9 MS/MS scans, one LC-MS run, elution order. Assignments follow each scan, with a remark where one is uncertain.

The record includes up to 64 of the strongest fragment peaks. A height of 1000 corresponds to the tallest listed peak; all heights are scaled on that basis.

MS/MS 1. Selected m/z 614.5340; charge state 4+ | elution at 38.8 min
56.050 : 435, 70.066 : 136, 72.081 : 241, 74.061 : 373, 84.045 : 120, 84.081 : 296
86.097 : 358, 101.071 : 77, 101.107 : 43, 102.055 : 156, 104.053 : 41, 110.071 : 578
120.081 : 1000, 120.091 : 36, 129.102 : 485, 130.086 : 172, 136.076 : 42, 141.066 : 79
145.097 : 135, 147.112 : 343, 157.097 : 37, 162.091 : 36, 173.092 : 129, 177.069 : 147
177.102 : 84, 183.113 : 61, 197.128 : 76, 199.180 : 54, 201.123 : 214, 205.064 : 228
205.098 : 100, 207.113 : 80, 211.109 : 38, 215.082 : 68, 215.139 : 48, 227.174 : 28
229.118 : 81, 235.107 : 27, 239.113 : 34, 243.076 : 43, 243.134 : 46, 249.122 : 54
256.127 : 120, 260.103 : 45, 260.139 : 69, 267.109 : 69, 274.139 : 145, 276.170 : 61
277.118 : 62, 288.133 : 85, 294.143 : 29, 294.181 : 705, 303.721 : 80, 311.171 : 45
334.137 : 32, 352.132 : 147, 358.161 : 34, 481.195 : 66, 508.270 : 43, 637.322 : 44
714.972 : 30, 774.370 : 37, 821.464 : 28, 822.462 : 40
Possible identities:
1. M(+15.99)GFEVEAAHHEVAAGQHEVDFK with an M+1 precursor, probability 0.80
Fragment assignments:
m/z 120.081: immonium F
m/z 294.181: y2
m/z 110.071: immonium H
m/z 129.102: y1-H2O
m/z 74.061: y1^2
m/z 147.112: y1
m/z 84.081: immonium K-NH3
m/z 72.081: immonium V
m/z 205.064: b2
m/z 201.123: internal EV-CO
m/z 130.086: y1-NH3
m/z 102.055: immonium E
m/z 352.132: b3
m/z 177.069: a2
m/z 84.045: immonium E-H2O
m/z 205.098: internal GF
m/z 288.133: b3-CH4SO
m/z 177.102: internal GF-CO
m/z 229.118: internal EV
m/z 141.066: b2-CH4SO
m/z 101.071: immonium Q
m/z 267.109: internal HE
m/z 277.118: internal FE
m/z 276.170: y2-H2O
m/z 249.122: internal FE-CO
m/z 637.322: y5
m/z 101.107: immonium K
m/z 508.270: y4
m/z 104.053: immonium M
m/z 211.109: internal EV-H2O
m/z 774.370: y6
m/z 239.113: internal HE-CO
m/z 358.161: internal EVE
m/z 334.137: internal GFE

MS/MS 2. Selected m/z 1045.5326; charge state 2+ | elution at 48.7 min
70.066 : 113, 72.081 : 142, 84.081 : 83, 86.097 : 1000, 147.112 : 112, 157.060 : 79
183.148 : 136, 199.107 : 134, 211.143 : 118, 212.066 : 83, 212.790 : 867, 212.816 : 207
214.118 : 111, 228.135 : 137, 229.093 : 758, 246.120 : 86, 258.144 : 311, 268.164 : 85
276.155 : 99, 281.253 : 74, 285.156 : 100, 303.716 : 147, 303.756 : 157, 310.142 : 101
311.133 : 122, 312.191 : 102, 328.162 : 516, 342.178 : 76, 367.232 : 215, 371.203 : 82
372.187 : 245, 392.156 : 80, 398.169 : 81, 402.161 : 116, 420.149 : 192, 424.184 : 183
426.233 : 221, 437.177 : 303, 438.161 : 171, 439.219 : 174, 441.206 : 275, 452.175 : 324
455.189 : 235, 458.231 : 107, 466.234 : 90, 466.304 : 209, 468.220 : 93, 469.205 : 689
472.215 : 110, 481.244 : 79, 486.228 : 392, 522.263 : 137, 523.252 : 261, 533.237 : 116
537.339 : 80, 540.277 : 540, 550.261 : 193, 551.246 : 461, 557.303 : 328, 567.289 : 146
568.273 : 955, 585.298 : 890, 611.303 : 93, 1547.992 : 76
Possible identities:
1. SGINNVPIGVVAQNDATYEK with an M+1 precursor, probability 0.90
Fragment assignments:
m/z 86.097: immonium L/I
m/z 568.273: b6-NH3
m/z 585.298: b6
m/z 469.205: b5-NH3
m/z 328.162: internal NNV
m/z 486.228: b5
m/z 557.303: a6
m/z 258.144: b3
m/z 372.187: b4
m/z 367.232: internal VPIG
m/z 466.304: internal PIGVV
m/z 439.219: y3
m/z 567.289: b6-H2O
m/z 72.081: immonium V
m/z 402.161: internal NDAT
m/z 70.066: immonium P
m/z 147.112: y1
m/z 458.231: a5
m/z 285.156: internal GIN
m/z 276.155: y2
m/z 611.303: y5
m/z 468.220: b5-H2O
m/z 268.164: internal PIG
m/z 84.081: immonium K-NH3
m/z 537.339: internal PIGVVA
m/z 342.178: internal INN

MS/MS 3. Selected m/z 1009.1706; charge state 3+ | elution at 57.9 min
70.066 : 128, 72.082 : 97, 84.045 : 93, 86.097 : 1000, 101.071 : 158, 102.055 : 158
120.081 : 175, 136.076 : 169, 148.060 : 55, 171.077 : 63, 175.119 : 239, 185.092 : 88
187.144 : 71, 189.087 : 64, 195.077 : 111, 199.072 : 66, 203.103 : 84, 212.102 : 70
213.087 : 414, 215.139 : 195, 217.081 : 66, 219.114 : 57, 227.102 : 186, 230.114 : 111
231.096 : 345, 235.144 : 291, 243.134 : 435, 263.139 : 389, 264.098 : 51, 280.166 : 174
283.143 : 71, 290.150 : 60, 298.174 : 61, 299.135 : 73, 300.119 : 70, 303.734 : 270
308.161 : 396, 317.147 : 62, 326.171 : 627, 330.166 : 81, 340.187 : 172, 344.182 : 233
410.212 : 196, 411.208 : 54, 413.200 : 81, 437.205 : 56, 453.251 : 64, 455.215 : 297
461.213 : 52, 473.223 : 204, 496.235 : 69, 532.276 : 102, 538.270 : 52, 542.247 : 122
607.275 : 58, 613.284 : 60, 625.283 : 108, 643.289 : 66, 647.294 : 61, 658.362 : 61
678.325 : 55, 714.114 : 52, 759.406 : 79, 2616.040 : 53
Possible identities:
1. ETLESTQPEISADVIDHGMVLTGGGAQLR with an M+1 precursor, probability 0.60
Fragment assignments:
m/z 86.097: immonium L/I
m/z 326.171: b3-H2O
m/z 243.134: internal LE
m/z 213.087: b2-H2O
m/z 231.096: b2
m/z 455.215: b4-H2O
m/z 175.119: y1
m/z 344.182: b3
m/z 473.223: b4
m/z 215.139: internal TL
m/z 227.102: internal PE
m/z 340.187: internal PEI
m/z 101.071: immonium Q
m/z 102.055: a1
m/z 70.066: immonium P
m/z 542.247: b5-H2O
m/z 230.114: internal TQ
m/z 72.082: immonium V
m/z 84.045: immonium E-H2O
m/z 203.103: a2
m/z 330.166: internal LES
m/z 759.406: y8
m/z 299.135: internal STQ-H2O
m/z 187.144: internal TL-CO
m/z 212.102: internal TQ-H2O
m/z 643.289: b6-H2O
m/z 199.072: internal ES-H2O
m/z 217.081: internal ES
m/z 189.087: internal ST
m/z 171.077: internal ST-H2O
m/z 317.147: internal STQ
m/z 658.362: y7
m/z 613.284: internal PEISAD

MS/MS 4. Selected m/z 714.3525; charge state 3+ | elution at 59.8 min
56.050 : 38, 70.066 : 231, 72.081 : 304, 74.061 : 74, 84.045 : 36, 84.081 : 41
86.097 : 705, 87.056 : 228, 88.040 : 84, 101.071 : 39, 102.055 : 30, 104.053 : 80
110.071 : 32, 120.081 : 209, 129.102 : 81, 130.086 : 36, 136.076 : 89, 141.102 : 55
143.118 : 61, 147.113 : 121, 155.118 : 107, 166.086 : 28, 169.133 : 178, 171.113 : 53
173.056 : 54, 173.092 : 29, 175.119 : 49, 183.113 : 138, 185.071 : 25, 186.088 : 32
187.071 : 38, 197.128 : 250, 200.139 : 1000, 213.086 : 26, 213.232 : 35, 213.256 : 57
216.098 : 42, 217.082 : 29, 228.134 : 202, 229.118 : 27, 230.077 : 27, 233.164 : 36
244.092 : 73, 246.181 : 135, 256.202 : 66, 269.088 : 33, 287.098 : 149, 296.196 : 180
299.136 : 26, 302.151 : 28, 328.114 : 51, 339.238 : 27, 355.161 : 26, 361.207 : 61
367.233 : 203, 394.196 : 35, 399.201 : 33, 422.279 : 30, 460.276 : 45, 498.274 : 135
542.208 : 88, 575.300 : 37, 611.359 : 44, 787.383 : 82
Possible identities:
1. NIPVVAMIDTNADPDDVDVK, probability 0.85
Fragment assignments:
m/z 200.139: a2
m/z 86.097: immonium L/I
m/z 72.081: immonium V
m/z 197.128: internal PV
m/z 70.066: immonium P
m/z 87.056: a1
m/z 367.233: internal PVVA
m/z 228.134: b2
m/z 296.196: internal PVV
m/z 169.133: internal PV-CO
m/z 498.274: internal PVVAM
m/z 246.181: y2
m/z 147.113: y1
m/z 542.208: internal PDDVD
m/z 88.040: immonium D
m/z 787.383: y7
m/z 129.102: y1-H2O
m/z 104.053: immonium M
m/z 74.061: y1^2
m/z 361.207: y3
m/z 143.118: internal VA-CO
m/z 171.113: internal VA
m/z 328.114: internal DPD
m/z 460.276: y4
m/z 611.359: internal PVVAMI
m/z 216.098: internal TN
m/z 84.081: immonium K-NH3
m/z 187.071: internal AD
m/z 575.300: y5
m/z 130.086: y1-NH3
m/z 394.196: y7^2
m/z 186.088: internal NA
m/z 217.082: internal DT
m/z 302.151: internal VAM
m/z 229.118: internal ID
m/z 213.086: internal DP

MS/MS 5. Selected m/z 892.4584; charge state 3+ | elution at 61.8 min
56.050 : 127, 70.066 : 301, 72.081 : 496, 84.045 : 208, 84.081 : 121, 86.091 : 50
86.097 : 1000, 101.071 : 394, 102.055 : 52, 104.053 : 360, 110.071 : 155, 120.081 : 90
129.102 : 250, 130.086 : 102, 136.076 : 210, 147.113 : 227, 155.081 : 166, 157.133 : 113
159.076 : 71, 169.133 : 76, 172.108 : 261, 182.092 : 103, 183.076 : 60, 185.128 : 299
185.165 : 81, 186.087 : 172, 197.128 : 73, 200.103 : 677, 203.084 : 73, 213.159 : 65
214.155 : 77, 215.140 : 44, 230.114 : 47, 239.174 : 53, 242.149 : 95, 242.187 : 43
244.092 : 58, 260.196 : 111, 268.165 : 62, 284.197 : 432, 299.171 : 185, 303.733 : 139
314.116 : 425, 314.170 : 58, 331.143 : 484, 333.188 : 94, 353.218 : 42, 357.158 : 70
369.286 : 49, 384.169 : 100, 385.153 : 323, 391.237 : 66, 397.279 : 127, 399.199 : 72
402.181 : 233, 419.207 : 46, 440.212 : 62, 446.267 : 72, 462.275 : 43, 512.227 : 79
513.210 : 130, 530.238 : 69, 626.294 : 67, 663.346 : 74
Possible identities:
1. QAMAQIGQLGVDYVTVHSLGGSAMLK with an M+1 precursor, probability 0.55
2. QAMAQIGQ(+0.98)LGVDYVTVHSLGGSAMLK, probability 0.35
Either deamidation, or the instrument picked a heavier isotope.
Fragment assignments, assuming the first:
m/z 86.097: immonium L/I
m/z 200.103: b2
m/z 72.081: immonium V
m/z 331.143: b3
m/z 314.116: b3-NH3
m/z 101.071: a1
m/z 104.053: immonium M
m/z 385.153: b4-NH3
m/z 172.108: a2
m/z 129.102: y1-H2O
m/z 402.181: b4
m/z 147.113: y1
m/z 136.076: immonium Y
m/z 84.045: immonium Q-NH3
m/z 299.171: internal QIG
m/z 186.087: internal GQ
m/z 110.071: immonium H
m/z 513.210: b5-NH3
m/z 84.081: immonium K-NH3
m/z 260.196: y2
m/z 182.092: b2-H2O
m/z 130.086: y1-NH3
m/z 384.169: b4-H2O
m/z 242.149: internal QI
m/z 512.227: b5-H2O
m/z 214.155: internal QI-CO
m/z 663.346: y7
m/z 203.084: internal AM
m/z 159.076: internal SA
m/z 530.238: b5
m/z 626.294: b6-NH3
m/z 391.237: y3
m/z 183.076: b2-NH3
m/z 462.275: y4
m/z 242.187: y2-H2O

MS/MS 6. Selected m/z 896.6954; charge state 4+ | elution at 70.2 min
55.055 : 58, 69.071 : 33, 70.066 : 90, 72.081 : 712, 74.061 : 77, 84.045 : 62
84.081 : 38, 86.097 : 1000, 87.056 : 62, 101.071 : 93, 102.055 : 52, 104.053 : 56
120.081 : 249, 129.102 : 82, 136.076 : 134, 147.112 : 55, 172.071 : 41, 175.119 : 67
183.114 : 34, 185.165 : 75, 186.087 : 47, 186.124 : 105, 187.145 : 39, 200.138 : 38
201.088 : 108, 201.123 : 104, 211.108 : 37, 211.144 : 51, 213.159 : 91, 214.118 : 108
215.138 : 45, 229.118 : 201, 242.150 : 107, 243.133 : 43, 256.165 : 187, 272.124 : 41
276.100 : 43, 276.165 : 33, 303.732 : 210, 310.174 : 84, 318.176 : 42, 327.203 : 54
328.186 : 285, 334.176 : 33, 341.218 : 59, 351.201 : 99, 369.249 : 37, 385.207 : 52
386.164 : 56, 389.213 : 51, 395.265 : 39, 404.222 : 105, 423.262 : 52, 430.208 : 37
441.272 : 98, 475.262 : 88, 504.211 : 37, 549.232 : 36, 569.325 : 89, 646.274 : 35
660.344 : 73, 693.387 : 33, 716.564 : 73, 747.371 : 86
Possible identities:
1. EVVLQPFNATDTLGNYDVLVNVN(+0.98)GGGFSGQAGATR with an M+2 precursor, probability 0.50
2. EVVLQPFNATDTLGNYDVLVN(+0.98)VNGGGFSGQAGATR with an M+2 precursor, probability 0.15
3. EVVLQPFN(+0.98)ATDTLGNYDVLVNVNGGGFSGQAGATR with an M+2 precursor, probability 0.10
4. EVVLQPFNATDTLGN(+0.98)YDVLVNVNGGGFSGQAGATR with an M+2 precursor, probability 0.10
Fragment assignments, assuming the first:
m/z 86.097: immonium L/I
m/z 72.081: immonium V
m/z 328.186: b3
m/z 120.081: immonium F
m/z 229.118: b2
m/z 136.076: immonium Y
m/z 214.118: internal VN
m/z 242.150: internal LQ
m/z 186.124: internal VN-CO
m/z 404.222: y4
m/z 201.123: a2
m/z 441.272: b4
m/z 101.071: immonium Q
m/z 213.159: internal VL
m/z 70.066: immonium P
m/z 569.325: b5
m/z 475.262: y5
m/z 747.371: y8
m/z 310.174: b3-H2O
m/z 74.061: immonium T
m/z 185.165: internal VL-CO
m/z 660.344: y7
m/z 175.119: y1
m/z 84.045: immonium E-H2O
m/z 87.056: immonium N
m/z 341.218: internal VLQ
m/z 386.164: internal NVN(+0.98)G
m/z 327.203: internal LVN
m/z 423.262: b4-H2O
m/z 102.055: a1
m/z 186.087: internal NA
m/z 215.138: internal TL
m/z 172.071: internal GN
m/z 272.124: internal VN(+0.98)G
m/z 187.145: internal TL-CO
m/z 211.108: b2-H2O
m/z 430.208: internal PFNA
m/z 276.165: y2

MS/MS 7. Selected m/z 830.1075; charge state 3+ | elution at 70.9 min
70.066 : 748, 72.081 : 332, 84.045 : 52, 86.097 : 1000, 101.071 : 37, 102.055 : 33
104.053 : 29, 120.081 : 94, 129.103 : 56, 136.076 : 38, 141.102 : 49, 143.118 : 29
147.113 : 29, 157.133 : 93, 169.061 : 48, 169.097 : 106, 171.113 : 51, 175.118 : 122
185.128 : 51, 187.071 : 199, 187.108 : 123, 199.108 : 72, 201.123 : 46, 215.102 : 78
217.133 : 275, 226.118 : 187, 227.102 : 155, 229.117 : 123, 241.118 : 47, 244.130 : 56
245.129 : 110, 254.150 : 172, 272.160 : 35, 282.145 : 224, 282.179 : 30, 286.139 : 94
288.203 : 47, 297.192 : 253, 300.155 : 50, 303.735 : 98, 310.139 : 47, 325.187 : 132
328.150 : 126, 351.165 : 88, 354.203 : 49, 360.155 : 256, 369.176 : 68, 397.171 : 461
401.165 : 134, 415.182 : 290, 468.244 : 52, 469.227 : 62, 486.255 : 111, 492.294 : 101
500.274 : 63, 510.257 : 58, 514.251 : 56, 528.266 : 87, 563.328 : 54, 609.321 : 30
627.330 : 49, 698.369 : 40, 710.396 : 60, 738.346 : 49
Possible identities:
1. EGIDVPETSLVAILDADKEGFLR with an M+1 precursor, probability 0.80
Fragment assignments:
m/z 86.097: immonium L/I
m/z 70.066: immonium P
m/z 397.171: b4-H2O
m/z 72.081: immonium V
m/z 415.182: b4
m/z 282.145: b3-H2O
m/z 187.071: b2
m/z 227.102: internal PE
m/z 328.150: internal PET
m/z 187.108: internal DV-CO
m/z 229.117: internal ID
m/z 175.118: y1
m/z 486.255: a5
m/z 492.294: y4
m/z 286.139: internal GID
m/z 120.081: immonium F
m/z 157.133: internal AI-CO
m/z 528.266: internal PETSL
m/z 215.102: internal DV
m/z 199.108: internal PE-CO
m/z 514.251: b5
m/z 244.130: internal DK
m/z 84.045: immonium E-H2O
m/z 171.113: internal GI
m/z 185.128: internal AI
m/z 300.155: b3
m/z 627.330: internal PETSLV
m/z 169.061: b2-H2O
m/z 310.139: internal PET-H2O
m/z 288.203: y2
m/z 201.123: internal SL
m/z 272.160: a3
m/z 102.055: a1
m/z 143.118: internal GI-CO

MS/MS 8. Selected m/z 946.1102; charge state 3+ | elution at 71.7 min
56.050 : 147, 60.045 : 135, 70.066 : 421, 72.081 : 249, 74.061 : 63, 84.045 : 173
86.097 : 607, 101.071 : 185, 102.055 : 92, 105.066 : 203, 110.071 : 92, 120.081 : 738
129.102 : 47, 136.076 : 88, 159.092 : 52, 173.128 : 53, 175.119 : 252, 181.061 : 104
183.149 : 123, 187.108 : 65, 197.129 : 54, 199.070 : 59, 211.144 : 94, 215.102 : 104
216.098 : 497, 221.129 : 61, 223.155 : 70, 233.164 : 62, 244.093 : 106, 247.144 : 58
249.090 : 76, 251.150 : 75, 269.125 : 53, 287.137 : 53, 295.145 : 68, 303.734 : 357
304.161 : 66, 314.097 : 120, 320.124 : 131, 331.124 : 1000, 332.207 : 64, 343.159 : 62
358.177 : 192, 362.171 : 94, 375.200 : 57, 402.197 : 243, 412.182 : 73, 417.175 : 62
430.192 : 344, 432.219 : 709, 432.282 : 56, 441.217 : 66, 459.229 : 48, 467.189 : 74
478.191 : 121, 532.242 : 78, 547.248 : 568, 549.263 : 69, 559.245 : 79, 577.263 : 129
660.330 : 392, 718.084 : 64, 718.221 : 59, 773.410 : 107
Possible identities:
1. SQDVFFGDFPLM(+15.99)TEQGTFIIN(+0.98)GAER, probability 0.90
Fragment assignments:
m/z 331.124: b3
m/z 120.081: immonium F
m/z 432.219: y4
m/z 86.097: immonium L/I
m/z 547.248: y5
m/z 216.098: b2
m/z 70.066: immonium P
m/z 660.330: y6
m/z 430.192: b4
m/z 175.119: y1
m/z 72.081: immonium V
m/z 402.197: a4
m/z 358.177: internal PLM(+15.99)
m/z 101.071: immonium Q
m/z 84.045: immonium E-H2O
m/z 60.045: a1
m/z 320.124: internal FGD
m/z 577.263: b5
m/z 183.149: internal PL-CO
m/z 314.097: b3-NH3
m/z 773.410: y7
m/z 244.093: internal QD
m/z 215.102: internal DV
m/z 211.144: internal PL
m/z 362.171: internal DVF
m/z 102.055: immonium E
m/z 559.245: b5-H2O
m/z 249.090: internal M(+15.99)T
m/z 467.189: internal FFGD
m/z 412.182: b4-H2O
m/z 549.263: a5
m/z 295.145: internal FF
m/z 304.161: y2
m/z 187.108: internal DV-CO
m/z 74.061: immonium T
m/z 343.159: internal QDV
m/z 417.175: internal GDFP
m/z 199.070: b2-NH3
m/z 247.144: internal VF
m/z 375.200: y3
m/z 287.137: y2-NH3
m/z 459.229: internal PLM(+15.99)T

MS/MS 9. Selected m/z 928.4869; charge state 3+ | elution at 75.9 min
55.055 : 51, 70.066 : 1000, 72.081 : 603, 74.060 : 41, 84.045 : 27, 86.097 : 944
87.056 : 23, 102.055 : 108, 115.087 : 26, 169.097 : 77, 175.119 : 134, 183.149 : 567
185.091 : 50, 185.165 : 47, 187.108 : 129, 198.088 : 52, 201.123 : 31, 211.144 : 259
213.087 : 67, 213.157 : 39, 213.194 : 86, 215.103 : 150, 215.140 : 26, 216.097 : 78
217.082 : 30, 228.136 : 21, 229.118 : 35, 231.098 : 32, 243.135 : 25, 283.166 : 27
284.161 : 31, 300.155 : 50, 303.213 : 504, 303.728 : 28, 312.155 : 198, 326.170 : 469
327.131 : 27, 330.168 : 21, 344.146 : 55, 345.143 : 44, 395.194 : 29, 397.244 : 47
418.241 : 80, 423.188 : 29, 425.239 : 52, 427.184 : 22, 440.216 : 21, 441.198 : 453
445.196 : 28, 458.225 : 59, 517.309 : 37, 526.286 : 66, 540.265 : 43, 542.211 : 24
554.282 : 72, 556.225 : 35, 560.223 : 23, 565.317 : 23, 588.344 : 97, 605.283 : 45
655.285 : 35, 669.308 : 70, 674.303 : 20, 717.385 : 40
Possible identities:
1. VDPLDDIDTINTELVLADLEAVDKR with an M+1 precursor, probability 0.98
Fragment assignments:
m/z 70.066: immonium P
m/z 86.097: immonium L/I
m/z 72.081: immonium V
m/z 183.149: internal PL-CO
m/z 303.213: y2
m/z 326.170: internal DPL
m/z 441.198: internal DPLD
m/z 211.144: internal PL
m/z 312.155: b3
m/z 215.103: b2
m/z 175.119: y1
m/z 187.108: a2
m/z 102.055: immonium E
m/z 588.344: y5
m/z 418.241: y3
m/z 216.097: internal NT
m/z 554.282: internal PLDDI
m/z 669.308: internal PLDDID
m/z 213.087: internal DP
m/z 458.225: internal INTE
m/z 344.146: internal LDD
m/z 198.088: internal NT-H2O
m/z 425.239: b4
m/z 185.091: internal DP-CO
m/z 300.155: internal LAD
m/z 397.244: a4
m/z 185.165: internal LV-CO
m/z 345.143: internal NTE
m/z 540.265: b5
m/z 74.060: immonium T
m/z 717.385: y6
m/z 213.157: internal LV
m/z 517.309: y4
m/z 229.118: internal LD
m/z 231.098: internal TE
m/z 201.123: internal LD-CO
m/z 284.161: a3
m/z 217.082: internal DT
m/z 445.196: internal DIDT
m/z 327.131: internal NTE-H2O
m/z 84.045: immonium E-H2O
m/z 215.140: internal TI
m/z 243.135: internal EL
m/z 565.317: y10^2
m/z 87.056: immonium N
m/z 228.136: internal IN
m/z 330.168: internal IDT

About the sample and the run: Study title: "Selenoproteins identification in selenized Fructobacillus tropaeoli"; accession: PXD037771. The biological material was derived from Fructobacillus tropaeoli. Sample details: strain: CRL 2034; material: cell-free extract; medium: MRSf; time: 24 h growth; extract: size-exclusion chromatography selenium peak fraction, trypsin digest. The peptides come from proteins digested with trypsin. Peptides were fragmented with HCD and the spectra were recorded on Q Exactive HF.